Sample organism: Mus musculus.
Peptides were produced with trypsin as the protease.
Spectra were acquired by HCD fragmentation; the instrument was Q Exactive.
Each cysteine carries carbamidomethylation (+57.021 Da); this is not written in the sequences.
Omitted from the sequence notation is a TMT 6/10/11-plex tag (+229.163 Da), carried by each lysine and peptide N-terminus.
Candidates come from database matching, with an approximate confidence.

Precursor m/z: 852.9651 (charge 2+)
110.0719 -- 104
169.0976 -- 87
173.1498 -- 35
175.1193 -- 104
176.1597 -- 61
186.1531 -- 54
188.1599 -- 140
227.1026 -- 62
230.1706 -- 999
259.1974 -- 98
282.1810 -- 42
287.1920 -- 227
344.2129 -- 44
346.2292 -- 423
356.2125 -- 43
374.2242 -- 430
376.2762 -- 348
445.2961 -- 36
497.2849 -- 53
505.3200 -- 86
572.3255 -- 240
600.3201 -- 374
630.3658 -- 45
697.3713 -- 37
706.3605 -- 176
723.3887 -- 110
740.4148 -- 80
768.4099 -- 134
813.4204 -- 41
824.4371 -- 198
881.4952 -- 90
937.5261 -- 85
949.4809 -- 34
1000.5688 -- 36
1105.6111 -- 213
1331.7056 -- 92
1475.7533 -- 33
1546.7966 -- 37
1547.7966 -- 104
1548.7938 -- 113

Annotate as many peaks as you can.
376.2762 y1
505.3200 y2
723.3887 y3
824.4371 y4
937.5261 y5
1105.6111 y7
1331.7056 y9
287.1920 b1
374.2242 b2
600.3201 b4
697.3713 b5
768.4099 b6
881.4952 b7
706.3605 y3-NH3
356.2125 b2-H2O
259.1974 a1
346.2292 a2
572.3255 a4
740.4148 a6
169.0976 internal-PA
227.1026 internal-PE
282.1810 internal-PAI
230.1706 whole tag

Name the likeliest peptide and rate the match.
GSPEPAITW(+31.99)EK
Estimated confidence: 0.90

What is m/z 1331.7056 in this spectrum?
You are looking at y9 at m/z 1331.7056, which corresponds to the last 9 residues (PEPAITWEK), charge 1+.

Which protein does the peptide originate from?
Hemicentin-2 (Hmcn2, A2AJ76), residues 4097 to 4107.

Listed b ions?
b1, b2, b4, b5, b6 and b7.

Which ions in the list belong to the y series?
y1, y2, y3, y4, y5, y7 and y9.